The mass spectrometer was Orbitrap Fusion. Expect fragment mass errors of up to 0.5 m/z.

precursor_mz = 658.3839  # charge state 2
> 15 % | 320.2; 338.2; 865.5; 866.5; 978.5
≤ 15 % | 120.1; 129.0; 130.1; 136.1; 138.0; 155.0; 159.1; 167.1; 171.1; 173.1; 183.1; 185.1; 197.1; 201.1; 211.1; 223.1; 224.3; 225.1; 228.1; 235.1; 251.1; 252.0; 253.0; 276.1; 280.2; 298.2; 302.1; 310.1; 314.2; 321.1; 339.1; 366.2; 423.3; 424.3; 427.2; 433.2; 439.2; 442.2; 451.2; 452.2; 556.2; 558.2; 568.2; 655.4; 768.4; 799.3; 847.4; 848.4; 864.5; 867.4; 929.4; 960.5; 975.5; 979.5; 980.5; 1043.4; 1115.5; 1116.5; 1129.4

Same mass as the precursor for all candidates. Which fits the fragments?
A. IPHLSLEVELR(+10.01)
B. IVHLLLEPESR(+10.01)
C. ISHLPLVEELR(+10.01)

Option C, ISHLPLVEELR(+10.01).

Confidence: firm, 99%
Ion assignments:
  185.1 y1
  298.2 y2
  427.2 y3
  556.2 y4
  655.4 y5
  768.4 y6
  865.5 y7
  978.5 y8
  1115.5 y9
  201.1 b2
  338.2 b3
  451.2 b4
  167.1 y1-18
  280.2 y2-18
  847.4 y7-18
  960.5 y8-18
  183.1 b2-18
  320.2 b3-18
  173.1 a2
  310.1 a3
  423.3 a4
  452.2 b4 M+1
  866.5 y7 M+1
  979.5 y8 M+1